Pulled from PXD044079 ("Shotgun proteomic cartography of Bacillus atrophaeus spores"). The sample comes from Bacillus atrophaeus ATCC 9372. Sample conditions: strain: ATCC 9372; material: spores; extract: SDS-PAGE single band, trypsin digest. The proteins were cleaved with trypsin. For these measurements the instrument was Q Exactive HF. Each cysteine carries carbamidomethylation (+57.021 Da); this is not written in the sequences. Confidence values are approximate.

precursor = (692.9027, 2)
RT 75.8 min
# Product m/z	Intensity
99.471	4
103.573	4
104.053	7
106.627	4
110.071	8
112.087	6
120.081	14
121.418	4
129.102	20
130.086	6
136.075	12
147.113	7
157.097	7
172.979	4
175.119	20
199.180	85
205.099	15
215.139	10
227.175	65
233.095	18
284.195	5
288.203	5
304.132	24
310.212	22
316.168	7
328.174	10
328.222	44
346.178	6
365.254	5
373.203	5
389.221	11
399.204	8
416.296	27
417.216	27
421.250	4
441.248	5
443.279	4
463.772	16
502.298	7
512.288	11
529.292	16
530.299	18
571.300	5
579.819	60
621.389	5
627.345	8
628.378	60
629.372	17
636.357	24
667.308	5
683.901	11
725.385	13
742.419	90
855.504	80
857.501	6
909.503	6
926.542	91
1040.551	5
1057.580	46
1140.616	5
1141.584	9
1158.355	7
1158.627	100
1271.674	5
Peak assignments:
imm M	104.05
imm R-NH3	112.09
y1	175.12
a2	199.18
internal TM-CO	205.10
internal LT	215.14
b2	227.18
internal TM	233.10
y2	288.20
internal TMA	304.13
b3-H2O	310.21
internal MAI	316.17
b3	328.22
internal LTM	346.18
y3	416.30
internal LTMA	417.22
b4-H2O	441.25
y8(2+)	463.77
b5-H2O	512.29
y9(2+)	529.29
b5	530.30
y10-NH3(2+)	571.30
y10(2+)	579.82
y5	628.38
y11(2+)	636.36
prec-H2O(2+)	683.90
y6-NH3	725.39
y6	742.42
y7	855.50
y8-NH3	909.50
y8	926.54
y9-NH3	1040.55
y9	1057.58
y10-H2O	1140.62
y10	1158.63
Putative peptide: ILTMAINPDKIR (prob. 99%)
Modified residues: none; Chemical formula: C61H109N17O17S; Mass error: +0.0 ppm; Backbone bonds with an ion: 10 of 11; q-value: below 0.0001; Protein: Polyribonucleotide nucleotidyltransferase (pnp, A0ABM5LWP3); Position in protein: 556-567; Protein's organism: Bacillus atrophaeus; Stretches of unproven order: P8-D9